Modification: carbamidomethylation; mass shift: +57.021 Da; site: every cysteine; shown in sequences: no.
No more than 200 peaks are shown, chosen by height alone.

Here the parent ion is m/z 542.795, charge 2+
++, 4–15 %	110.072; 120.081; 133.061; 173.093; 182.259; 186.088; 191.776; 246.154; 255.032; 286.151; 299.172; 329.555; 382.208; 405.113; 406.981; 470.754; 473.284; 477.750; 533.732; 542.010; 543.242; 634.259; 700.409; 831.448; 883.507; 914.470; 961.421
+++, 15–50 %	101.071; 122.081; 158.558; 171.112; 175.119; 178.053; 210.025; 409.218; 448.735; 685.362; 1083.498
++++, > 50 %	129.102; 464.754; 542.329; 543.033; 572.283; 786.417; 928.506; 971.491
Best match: LGQTLYYAR
Posterior probability: 99%
Protein match: 23S rRNA 5-hydroxycytidine C2501 synthase (rlhA, P76104)
Order taken from the database: none
What each peak is:
101.071: imm. Q
171.112: b2
175.119: y1
246.154: y2
299.172: b3
382.208: b4-H2O
409.218: y3
448.735: y7-H2O++
572.283: y4
685.362: y5
786.417: y6
914.470: y7
971.491: y8

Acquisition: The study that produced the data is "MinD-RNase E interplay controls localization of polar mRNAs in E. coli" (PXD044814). Sample species: Escherichia coli. The sample: strain: chi1488 (minicell-producing); material: minicells (cell poles); extract: anti-GFP pull-down of MS2-GFP-bound RNA, on-bead tryptic digest. Protein cleavage by trypsin. Data acquired on Q Exactive Plus. Multiply charged fragments may be listed at their singly charged m/z, since the data were charge-deconvoluted.